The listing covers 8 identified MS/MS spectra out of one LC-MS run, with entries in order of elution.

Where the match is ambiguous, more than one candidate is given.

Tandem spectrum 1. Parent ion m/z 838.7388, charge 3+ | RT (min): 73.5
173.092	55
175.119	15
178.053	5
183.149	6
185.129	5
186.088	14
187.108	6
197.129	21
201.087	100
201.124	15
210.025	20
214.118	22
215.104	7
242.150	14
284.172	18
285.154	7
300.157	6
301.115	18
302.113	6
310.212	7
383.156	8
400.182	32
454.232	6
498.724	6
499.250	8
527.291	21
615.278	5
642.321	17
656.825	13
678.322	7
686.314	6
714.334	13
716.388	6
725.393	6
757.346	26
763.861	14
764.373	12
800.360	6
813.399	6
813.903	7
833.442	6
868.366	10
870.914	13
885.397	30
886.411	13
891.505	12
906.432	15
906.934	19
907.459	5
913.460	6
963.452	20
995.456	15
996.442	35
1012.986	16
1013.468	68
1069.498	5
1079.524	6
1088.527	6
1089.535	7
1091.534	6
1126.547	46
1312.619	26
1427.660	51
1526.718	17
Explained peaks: internal AE-CO at 173.092; internal NA at 186.088; internal SV at 187.108; internal AE at 201.087; internal VN at 214.118; internal DV at 215.104; internal IQ at 242.150; y_2 at 284.172; internal VNA at 285.154; internal AEV at 300.157; internal NAD at 301.115; internal DW at 302.113; internal VNAD at 400.182; y_9-NH3^2 at 498.724; y_5 at 527.291; y_6 at 642.321; y_11^2 at 656.825; b_6-NH3 at 686.314; y_12^2 at 714.334; y_7 at 757.346; y_13^2 at 763.861; y_14^2 at 813.399; y_14^2+i at 813.903; y_8-NH3 at 868.366; y_15^2 at 870.914; y_8 at 885.397; y_16^2 at 906.432; y_16^2+i at 906.934; y_17^2 at 963.452; y_9-H2O at 995.456; y_9-NH3 at 996.442; y_18^2 at 1012.986; y_9 at 1013.468; y_10 at 1126.547; y_11 at 1312.619; y_12 at 1427.660; y_13 at 1526.718
Top candidate: (carb)-VFAEVNADVVDWIQQDDGSVHK
Match probability: 90%

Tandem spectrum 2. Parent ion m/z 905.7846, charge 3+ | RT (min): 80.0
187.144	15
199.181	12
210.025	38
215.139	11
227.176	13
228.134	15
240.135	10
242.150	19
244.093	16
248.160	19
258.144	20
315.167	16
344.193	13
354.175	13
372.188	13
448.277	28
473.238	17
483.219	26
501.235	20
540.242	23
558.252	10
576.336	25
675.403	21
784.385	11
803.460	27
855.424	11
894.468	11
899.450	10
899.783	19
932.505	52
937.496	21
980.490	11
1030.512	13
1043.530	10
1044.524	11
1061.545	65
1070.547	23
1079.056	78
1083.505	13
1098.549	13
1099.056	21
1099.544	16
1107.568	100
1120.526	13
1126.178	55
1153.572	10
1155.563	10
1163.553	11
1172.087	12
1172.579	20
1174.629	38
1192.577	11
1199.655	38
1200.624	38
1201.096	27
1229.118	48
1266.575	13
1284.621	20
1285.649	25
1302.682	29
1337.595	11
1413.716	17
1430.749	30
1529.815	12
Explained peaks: internal LT-CO at 187.144; internal LT at 215.139; internal VQ at 228.134; b_3-H2O at 240.135; internal QL at 242.150; internal GGE at 244.093; y_2 at 248.160; b_3 at 258.144; b_4 at 315.167; a_5 at 344.193; b_5-H2O at 354.175; b_5 at 372.188; y_4 at 448.277; a_6 at 473.238; b_6-H2O at 483.219; b_6 at 501.235; b_7-H2O at 540.242; b_7 at 558.252; y_5 at 576.336; y_6 at 675.403; y_7 at 803.460; prec-H2O^3 at 899.450; prec-NH3^3 at 899.783; y_8 at 932.505; y_16^2 at 937.496; y_9-H2O at 1043.530; y_9-NH3 at 1044.524; y_9 at 1061.545; y_19-NH3^2 at 1070.547; y_19^2 at 1079.056; y_20-H2O^2 at 1098.549; y_20-NH3^2 at 1099.056; y_20^2 at 1107.568; y_21^2 at 1172.087; y_21^2+i at 1172.579; y_10 at 1174.629; y_23^2 at 1229.118; y_24^2 at 1285.649; y_11 at 1302.682; y_12-NH3 at 1413.716; y_12 at 1430.749; y_13 at 1529.815
Top candidate: SGLGGEGPGESEKVQQLEEQVQSLTK as its M+1 isotope
Match probability: 90%

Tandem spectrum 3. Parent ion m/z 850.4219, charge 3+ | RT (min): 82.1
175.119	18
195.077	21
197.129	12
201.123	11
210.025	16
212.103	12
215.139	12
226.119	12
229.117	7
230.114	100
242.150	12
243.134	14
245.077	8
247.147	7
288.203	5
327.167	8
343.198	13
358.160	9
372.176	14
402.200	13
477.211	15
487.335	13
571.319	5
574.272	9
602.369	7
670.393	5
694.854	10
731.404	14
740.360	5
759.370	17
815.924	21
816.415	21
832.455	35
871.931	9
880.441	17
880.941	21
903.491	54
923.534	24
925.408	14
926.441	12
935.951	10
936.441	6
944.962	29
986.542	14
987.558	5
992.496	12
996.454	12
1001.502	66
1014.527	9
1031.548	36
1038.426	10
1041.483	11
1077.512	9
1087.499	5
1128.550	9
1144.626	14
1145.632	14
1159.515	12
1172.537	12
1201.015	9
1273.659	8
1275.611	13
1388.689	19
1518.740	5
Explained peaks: y_1 at 175.119; internal TQ-H2O at 212.103; internal LE-CO at 215.139; internal TQ at 230.114; internal QL at 242.150; internal LE at 243.134; internal ED at 245.077; y_2 at 288.203; internal TQL at 343.198; internal LED at 358.160; internal LEE at 372.176; y_4 at 487.335; y_5 at 602.369; y_12^2 at 694.854; y_6 at 731.404; y_13^2 at 759.370; y_14^2 at 815.924; y_7 at 832.455; y_15-NH3^2 at 871.931; y_15^2 at 880.441; y_15^2+i at 880.941; y_8 at 903.491; y_16-H2O^2 at 935.951; y_16-NH3^2 at 936.441; y_16^2 at 944.962; y_17-H2O^2 at 992.496; y_17^2 at 1001.502; y_9-NH3 at 1014.527; y_9 at 1031.548; y_10 at 1144.626; y_10+i at 1145.632; y_11 at 1273.659; y_12 at 1388.689
Top candidate: (carb)-M(ox)KTQLEELEDELQATEDAKLR
Match probability: 90%

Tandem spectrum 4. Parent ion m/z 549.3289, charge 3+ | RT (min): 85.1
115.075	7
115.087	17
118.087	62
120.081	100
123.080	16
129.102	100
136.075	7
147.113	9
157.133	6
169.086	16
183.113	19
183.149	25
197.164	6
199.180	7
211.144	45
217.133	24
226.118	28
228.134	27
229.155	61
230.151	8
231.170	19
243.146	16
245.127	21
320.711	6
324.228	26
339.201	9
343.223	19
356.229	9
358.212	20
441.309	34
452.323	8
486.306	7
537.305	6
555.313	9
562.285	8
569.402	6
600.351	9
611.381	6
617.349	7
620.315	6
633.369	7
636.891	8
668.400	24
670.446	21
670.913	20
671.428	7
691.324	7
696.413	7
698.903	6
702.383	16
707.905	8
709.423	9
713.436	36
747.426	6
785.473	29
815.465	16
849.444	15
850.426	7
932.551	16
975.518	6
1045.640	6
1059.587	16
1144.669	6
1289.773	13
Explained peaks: y_1 at 118.087; Imm-F at 120.081; b_2 at 228.134; y_2 at 231.170; internal PLI at 324.228; b_3-NH3 at 339.201; b_3 at 356.229; internal PFL at 358.212; y_4 at 441.309; internal KPLI at 452.323; internal KPFL at 486.306; y_5 at 569.402; b_5 at 600.351; y_6 at 670.446; b_6-NH3 at 696.413; b_12-H2O^2 at 698.903; b_12^2 at 707.905; y_12^2 at 709.423; b_6 at 713.436; y_7 at 785.473; y_8 at 932.551; b_8 at 975.518; y_9 at 1045.640; y_11 at 1289.773
Top candidate: LNKPFLFDTKPLIV as its M+1 isotope
Match probability: 90%

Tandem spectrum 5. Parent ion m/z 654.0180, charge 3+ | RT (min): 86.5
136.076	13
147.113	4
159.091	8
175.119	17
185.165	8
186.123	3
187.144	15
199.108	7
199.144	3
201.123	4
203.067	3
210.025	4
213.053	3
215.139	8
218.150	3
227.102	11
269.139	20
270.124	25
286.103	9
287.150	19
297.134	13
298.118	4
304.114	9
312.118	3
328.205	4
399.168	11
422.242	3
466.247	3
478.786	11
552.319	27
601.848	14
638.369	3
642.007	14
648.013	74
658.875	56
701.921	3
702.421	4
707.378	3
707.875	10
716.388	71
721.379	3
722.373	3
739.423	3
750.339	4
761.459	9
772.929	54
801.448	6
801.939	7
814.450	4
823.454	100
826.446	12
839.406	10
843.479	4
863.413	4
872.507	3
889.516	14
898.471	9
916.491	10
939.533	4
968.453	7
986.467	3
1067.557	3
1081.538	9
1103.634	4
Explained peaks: Imm-W at 159.091; y_1 at 175.119; internal TL-CO at 187.144; internal TP at 199.108; internal LS at 201.123; internal TL at 215.139; a_2 at 287.150; b_2-H2O at 297.134; b_2-NH3 at 298.118; y_5^2 at 328.205; b_3-NH3 at 399.168; y_7^2 at 422.242; y_8^2 at 478.786; y_9^2 at 552.319; y_10^2 at 601.848; y_5-NH3 at 638.369; prec-H2O^3 at 648.013; y_11^2 at 658.875; y_12-H2O^2 at 707.378; y_12-NH3^2 at 707.875; y_12^2 at 716.388; y_6-NH3 at 739.423; y_13^2 at 772.929; y_14-H2O^2 at 814.450; y_14^2 at 823.454; y_7-NH3 at 826.446; b_7-H2O at 839.406; y_7 at 843.479; y_15^2 at 916.491; y_8-NH3 at 939.533; b_8-H2O at 986.467; y_9 at 1103.634
Top candidate: QWTLDNVFLSTPNLRR
Match probability: 99%

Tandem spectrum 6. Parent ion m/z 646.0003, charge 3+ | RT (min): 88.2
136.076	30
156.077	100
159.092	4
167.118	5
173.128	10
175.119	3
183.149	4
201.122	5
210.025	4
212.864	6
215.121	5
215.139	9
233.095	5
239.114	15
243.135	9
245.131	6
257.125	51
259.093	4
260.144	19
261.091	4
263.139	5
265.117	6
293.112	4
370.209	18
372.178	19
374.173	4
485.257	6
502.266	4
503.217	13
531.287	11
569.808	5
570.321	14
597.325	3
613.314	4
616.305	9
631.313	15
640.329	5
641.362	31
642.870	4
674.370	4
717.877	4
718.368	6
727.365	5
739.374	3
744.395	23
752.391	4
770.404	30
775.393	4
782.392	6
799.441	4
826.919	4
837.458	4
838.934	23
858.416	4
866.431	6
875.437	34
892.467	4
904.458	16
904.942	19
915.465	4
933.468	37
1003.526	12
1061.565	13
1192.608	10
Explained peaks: Imm-Y at 136.076; y_1 at 156.077; internal SI-CO at 173.128; internal SI at 201.122; internal LT at 215.139; y_2-H2O at 239.114; internal LE at 243.135; internal ML at 245.131; y_2 at 257.125; internal EE at 259.093; b_2 at 260.144; internal YE-CO at 265.117; internal YE at 293.112; y_3 at 370.209; internal LEE at 372.178; internal MLE at 374.173; b_4 at 502.266; internal MLEE at 503.217; y_9^2 at 531.287; y_5 at 570.321; b_5 at 631.313; prec-NH3^3 at 640.329; y_6 at 641.362; y_12^2 at 717.877; b_12^2 at 727.365; b_6 at 744.395; y_7-H2O at 752.391; y_7 at 770.404; b_13-NH3^2 at 775.393; y_13^2 at 782.392; y_14^2 at 838.934; b_7-NH3 at 858.416; b_7 at 875.437; y_15^2 at 904.458; y_8-H2O at 915.465; y_8 at 933.468; b_8 at 1003.526; y_9 at 1061.565; y_10 at 1192.608
Top candidate: KMLEEIMKYEASILTH
Match probability: 99%

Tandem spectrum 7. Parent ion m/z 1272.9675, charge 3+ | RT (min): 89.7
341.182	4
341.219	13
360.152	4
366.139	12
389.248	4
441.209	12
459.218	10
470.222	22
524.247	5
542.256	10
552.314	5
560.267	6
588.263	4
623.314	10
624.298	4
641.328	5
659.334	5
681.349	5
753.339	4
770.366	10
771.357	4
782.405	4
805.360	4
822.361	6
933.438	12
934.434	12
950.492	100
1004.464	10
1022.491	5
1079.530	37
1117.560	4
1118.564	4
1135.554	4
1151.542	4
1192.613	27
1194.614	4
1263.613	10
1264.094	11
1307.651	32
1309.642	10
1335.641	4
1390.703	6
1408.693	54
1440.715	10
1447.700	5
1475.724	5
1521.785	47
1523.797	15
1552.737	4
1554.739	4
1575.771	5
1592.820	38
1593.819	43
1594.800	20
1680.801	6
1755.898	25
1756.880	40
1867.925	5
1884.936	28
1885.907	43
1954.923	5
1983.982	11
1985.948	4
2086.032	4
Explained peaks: y_5^2 at 341.182; internal SGNT at 360.152; y_3 at 389.248; y_4 at 552.314; y_5 at 681.349; y_6 at 782.405; y_16-NH3^2 at 934.434; y_8 at 950.492; y_9 at 1079.530; b_10 at 1118.564; y_10 at 1192.613; y_23-NH3^2 at 1263.613; y_11 at 1307.651; y_12-H2O at 1390.703; y_12 at 1408.693; y_13 at 1521.785; y_14-NH3 at 1575.771; y_14 at 1592.820; y_14+i at 1593.819; y_15 at 1755.898; b_32-NH3^2 at 1756.880; y_16-NH3 at 1867.925; y_16 at 1884.936; y_17 at 1983.982
Top candidate: YTGEKVPEITRTVSGNTVEYALTDLEPATEYTLR
Match probability: 90%

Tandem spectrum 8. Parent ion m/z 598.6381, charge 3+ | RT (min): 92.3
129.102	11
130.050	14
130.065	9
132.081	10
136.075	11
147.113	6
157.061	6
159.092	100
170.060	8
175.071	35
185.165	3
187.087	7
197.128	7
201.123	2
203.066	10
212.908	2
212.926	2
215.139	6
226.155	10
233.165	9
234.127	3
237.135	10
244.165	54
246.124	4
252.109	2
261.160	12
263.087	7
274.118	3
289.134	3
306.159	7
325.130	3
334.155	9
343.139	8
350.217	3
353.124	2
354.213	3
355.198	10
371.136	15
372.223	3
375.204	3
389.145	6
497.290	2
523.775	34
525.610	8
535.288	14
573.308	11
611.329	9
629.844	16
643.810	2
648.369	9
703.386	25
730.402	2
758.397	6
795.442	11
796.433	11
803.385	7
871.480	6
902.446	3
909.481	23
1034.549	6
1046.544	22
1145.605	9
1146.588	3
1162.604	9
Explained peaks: y_1-H2O at 129.102; Imm-Y at 136.075; y_1 at 147.113; Imm-W at 159.092; a_2 at 175.071; b_2 at 203.066; y_2-H2O at 226.155; internal FL-CO at 233.165; internal VH at 237.135; y_2 at 244.165; internal SW-CO at 246.124; internal HN at 252.109; internal FL at 261.160; internal SW at 274.118; internal WF-CO at 306.159; internal WF at 334.155; internal LVH at 350.217; y_3-H2O at 354.213; y_3-NH3 at 355.198; b_3-H2O at 371.136; y_3 at 372.223; internal NFL at 375.204; b_3 at 389.145; internal FLVH at 497.290; y_8^2 at 523.775; y_4 at 535.288; y_9^2 at 573.308; y_10^2 at 629.844; y_5 at 648.369; y_11^2 at 703.386; y_6 at 795.442; y_12^2 at 796.433; y_7 at 909.481; y_8 at 1046.544; y_9 at 1145.605
Top candidate: DSWFLVHNFLYQPK
Match probability: 99%

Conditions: Taxon: Homo sapiens. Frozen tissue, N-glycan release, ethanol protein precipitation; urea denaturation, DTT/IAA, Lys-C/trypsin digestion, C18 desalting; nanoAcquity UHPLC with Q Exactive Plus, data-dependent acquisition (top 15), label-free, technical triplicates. Recorded for this sample: material: lung tissue; clinical group: adjacent non-malignant lung tissue; method: nanoLC-MS/MS, Q Exactive Plus, data-dependent, label-free. The technique used to fragment the peptides was HCD.